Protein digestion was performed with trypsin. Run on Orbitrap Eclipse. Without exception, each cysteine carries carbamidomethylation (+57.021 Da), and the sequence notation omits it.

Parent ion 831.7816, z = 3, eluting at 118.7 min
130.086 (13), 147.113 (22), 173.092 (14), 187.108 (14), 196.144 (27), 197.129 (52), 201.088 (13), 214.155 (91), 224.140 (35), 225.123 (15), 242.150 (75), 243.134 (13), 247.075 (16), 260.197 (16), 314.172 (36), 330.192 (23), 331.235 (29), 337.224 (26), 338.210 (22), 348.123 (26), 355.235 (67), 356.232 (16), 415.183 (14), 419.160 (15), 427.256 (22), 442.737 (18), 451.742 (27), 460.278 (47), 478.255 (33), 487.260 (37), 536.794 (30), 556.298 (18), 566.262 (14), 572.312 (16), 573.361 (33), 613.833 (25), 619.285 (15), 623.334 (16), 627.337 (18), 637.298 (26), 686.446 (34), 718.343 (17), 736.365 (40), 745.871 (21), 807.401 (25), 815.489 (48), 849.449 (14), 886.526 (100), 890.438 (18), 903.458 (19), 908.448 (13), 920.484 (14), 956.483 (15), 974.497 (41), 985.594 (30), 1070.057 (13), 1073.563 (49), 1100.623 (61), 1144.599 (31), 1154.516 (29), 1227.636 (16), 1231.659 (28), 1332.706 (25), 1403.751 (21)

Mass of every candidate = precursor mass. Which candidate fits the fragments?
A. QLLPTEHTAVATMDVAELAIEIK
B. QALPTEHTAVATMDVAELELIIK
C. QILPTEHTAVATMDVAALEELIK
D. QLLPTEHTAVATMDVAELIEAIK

D, QLLPTEHTAVATMDVAELIEAIK. Matched b and y ions by option: 15 for A, 2 for B, 13 for C and 17 for D.

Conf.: 0.99
Assignments:
130.086,y1-NH3
147.113,y1
173.092,internal TA
201.088,internal AE
214.155,a2
224.140,b2-H2O
225.123,b2-NH3
242.150,b2
243.134,internal EL
247.075,internal MD
260.197,y2
314.172,internal AEL
331.235,y3
337.224,b3-H2O
338.210,b3-NH3
348.123,internal TMD
355.235,b3
415.183,internal DVAE
419.160,internal ATMD
427.256,internal AELI
451.742,b8-H2O++
460.278,y4
487.260,b9-H2O++
536.794,b10-H2O++
566.262,internal PTEHT
572.312,b11-H2O++
573.361,y5
623.334,b12-NH3++
637.298,internal PTEHTA
686.446,y6
745.871,b14-H2O++
815.489,y7
886.526,y8
903.458,b8-NH3
920.484,b8
974.497,b9-NH3
985.594,y9
1070.057,y20++
1073.563,b10-NH3
1100.623,y10
1144.599,b11-NH3
1231.659,y11
1332.706,y12
1403.751,y13